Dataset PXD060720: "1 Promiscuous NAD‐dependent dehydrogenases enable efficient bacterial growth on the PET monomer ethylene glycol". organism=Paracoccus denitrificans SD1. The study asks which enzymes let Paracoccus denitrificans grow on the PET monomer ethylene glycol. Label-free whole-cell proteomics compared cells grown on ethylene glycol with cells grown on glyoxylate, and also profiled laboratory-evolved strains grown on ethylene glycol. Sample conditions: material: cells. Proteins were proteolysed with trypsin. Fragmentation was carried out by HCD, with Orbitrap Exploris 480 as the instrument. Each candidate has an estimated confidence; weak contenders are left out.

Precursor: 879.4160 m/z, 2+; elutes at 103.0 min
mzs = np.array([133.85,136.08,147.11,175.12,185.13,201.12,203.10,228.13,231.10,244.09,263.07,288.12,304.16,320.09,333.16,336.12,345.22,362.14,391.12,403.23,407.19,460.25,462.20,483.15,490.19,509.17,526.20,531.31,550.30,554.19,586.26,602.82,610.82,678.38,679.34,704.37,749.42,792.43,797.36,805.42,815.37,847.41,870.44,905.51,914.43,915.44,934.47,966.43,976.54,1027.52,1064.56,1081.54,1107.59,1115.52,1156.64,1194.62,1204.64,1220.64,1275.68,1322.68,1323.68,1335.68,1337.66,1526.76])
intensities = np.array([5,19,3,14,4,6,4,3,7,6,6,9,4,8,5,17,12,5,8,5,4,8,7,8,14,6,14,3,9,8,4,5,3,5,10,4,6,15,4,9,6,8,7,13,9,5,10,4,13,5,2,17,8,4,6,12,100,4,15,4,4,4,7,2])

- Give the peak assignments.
  175.12  y_1
304.16  y_2
403.23  y_3
550.30  y_4
679.34  y_5
792.43  y_6
905.51  y_7
976.54  y_8
1107.59  y_9
1204.64  y_10
602.82  y_10 2+
1275.68  y_11
336.12  b_3
483.15  b_4
554.19  b_5
490.19  b_5-CH4SO
526.20  a_5
185.13  internal AI
263.07  internal DM[Oxidation]
320.09  internal GDM[Oxidation]
136.08  Imm-Y

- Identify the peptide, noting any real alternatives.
  #1 YGDM[Oxidation]APMAIIEFVER [secure, 99%]

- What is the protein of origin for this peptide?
  Large ribosomal subunit protein bL17 (rplQ, A1B053), residues 104 to 118.